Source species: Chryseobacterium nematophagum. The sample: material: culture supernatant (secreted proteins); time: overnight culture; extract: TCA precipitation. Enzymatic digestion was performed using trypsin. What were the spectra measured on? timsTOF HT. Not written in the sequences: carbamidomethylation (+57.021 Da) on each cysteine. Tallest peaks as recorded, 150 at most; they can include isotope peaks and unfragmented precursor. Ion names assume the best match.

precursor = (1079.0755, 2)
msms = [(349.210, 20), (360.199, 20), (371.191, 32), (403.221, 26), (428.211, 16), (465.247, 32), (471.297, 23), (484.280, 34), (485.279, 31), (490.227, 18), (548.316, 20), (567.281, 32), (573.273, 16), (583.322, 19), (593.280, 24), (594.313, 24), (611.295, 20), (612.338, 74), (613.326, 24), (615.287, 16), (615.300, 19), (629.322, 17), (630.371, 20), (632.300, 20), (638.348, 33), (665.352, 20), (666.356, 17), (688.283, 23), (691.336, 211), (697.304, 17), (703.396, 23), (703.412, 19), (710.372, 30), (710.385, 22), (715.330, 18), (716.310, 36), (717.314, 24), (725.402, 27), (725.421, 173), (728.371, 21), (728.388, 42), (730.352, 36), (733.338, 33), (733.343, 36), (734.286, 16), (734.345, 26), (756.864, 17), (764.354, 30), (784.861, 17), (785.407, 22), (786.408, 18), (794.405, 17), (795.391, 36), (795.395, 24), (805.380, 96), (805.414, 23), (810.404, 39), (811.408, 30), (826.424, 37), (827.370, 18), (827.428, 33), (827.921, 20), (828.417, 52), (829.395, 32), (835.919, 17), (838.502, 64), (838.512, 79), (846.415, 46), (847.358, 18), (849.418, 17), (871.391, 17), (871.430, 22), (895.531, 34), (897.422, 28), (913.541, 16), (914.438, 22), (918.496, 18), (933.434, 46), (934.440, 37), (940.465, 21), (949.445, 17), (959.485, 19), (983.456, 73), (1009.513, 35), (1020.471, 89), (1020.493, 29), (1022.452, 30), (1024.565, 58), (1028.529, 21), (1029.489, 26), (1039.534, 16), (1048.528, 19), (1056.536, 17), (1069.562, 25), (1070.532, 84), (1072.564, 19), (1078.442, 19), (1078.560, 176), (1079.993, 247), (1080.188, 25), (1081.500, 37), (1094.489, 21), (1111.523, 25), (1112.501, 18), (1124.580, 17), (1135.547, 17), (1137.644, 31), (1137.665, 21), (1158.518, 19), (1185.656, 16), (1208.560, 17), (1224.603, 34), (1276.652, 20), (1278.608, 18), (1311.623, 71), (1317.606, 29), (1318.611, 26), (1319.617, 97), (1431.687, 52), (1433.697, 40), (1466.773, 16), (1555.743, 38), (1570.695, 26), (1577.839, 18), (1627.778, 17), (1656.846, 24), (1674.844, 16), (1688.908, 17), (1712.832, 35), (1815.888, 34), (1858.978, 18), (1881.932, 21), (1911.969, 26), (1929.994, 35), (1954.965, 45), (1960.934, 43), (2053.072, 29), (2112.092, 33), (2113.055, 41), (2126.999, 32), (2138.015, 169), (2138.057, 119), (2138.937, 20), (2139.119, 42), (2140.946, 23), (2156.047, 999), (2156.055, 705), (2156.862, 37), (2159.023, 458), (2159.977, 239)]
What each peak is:
mz,ion
465.247,y4
691.336,y6 +PE
805.380,y7 +N
933.434,y8 +Q
1020.471,y9 +S
567.281,y10^2 +I
1319.617,y12 +GQ[+0.9840]
371.191,b4
484.280,b5 +L
612.338,b6 +Q
725.421,b7 +I
838.502,b8 +L
895.531,b9 +G
1024.565,b10 +Q[+0.9840]
1137.644,b11 +I
1466.773,b14 +SQN
1656.846,y15-NH3
828.417,y15-H2O^2
594.313,b6-H2O
1674.844,b16-H2O
1070.532,p-NH3^2
934.440,y8 iso1
Sequences that fit:
- DAIALQILGQ[+0.9840]ISQNPEFNGK - 98%
Modifications: deamidation on Q10; Molecular formula: C95H153N25O32; Theoretical neutral mass: 2156.1113 Da; Bond coverage: 12 of 19; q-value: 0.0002; Observed mass: 2156.136 Da